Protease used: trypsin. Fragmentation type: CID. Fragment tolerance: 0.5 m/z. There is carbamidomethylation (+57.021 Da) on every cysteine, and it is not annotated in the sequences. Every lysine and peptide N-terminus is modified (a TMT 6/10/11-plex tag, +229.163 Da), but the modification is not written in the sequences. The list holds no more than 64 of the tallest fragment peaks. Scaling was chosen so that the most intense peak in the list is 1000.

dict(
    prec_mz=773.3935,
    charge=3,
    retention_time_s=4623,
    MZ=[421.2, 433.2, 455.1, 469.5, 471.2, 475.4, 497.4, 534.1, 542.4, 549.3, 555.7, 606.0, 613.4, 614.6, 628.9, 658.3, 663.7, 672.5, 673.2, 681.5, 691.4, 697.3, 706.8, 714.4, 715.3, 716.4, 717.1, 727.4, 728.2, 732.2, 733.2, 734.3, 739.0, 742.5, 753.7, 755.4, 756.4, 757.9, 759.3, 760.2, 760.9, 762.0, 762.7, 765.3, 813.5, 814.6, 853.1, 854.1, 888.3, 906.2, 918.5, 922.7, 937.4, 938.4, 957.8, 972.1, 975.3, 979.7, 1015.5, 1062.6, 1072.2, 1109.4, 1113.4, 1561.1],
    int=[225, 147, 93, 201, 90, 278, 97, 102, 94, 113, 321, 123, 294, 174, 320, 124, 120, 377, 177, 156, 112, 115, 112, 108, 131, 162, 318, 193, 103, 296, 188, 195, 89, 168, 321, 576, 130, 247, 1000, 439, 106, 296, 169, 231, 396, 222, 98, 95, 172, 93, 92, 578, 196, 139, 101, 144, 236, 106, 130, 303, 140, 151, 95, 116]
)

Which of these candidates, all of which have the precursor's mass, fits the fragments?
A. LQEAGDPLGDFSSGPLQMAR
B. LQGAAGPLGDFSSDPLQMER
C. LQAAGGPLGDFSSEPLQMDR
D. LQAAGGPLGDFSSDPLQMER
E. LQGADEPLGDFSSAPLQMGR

Choice C, LQAAGGPLGDFSSEPLQMDR. Matching b and y ions: 3 for A, 8 for B, 14 for C, 11 for D and 2 for E.

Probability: 0.99
Annotation:
ion	m/z
y3	421.2
y4	549.3
y6	759.3
y7	888.3
y8	975.3
y9	1062.6
y12++	691.4
b2	471.2
b3	542.4
b4	613.4
b6	727.4
b8	937.4
b10	1109.4
b10++	555.7
b11++	628.9
b12++	672.5
b13-H2O++	706.8
b6 M+1	728.2
y6 M+1	760.2
b8 M+1	938.4